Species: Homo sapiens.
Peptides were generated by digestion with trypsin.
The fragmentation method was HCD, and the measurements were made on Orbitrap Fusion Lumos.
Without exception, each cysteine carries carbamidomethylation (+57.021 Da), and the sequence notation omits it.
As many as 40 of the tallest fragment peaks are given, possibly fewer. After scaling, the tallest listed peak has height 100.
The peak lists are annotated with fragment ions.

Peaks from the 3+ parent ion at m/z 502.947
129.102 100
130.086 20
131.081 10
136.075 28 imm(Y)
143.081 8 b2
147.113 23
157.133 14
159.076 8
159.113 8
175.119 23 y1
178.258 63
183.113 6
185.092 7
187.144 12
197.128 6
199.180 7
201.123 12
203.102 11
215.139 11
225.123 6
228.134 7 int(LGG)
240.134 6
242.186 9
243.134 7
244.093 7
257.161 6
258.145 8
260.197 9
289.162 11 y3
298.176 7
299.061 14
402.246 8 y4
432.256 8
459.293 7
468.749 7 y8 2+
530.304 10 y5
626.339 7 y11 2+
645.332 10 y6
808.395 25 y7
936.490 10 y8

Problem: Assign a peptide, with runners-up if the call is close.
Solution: AAITTLKYDQLGGR
Confidence: very high, 99%

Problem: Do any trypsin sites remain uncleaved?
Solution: Yes, 1; the enzyme did not cut after K7.

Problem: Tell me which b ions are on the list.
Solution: b2.

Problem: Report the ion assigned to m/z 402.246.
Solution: The peak at m/z 402.246 is the ion y4, which here means the last 4 residues (LGGR), charge 1+.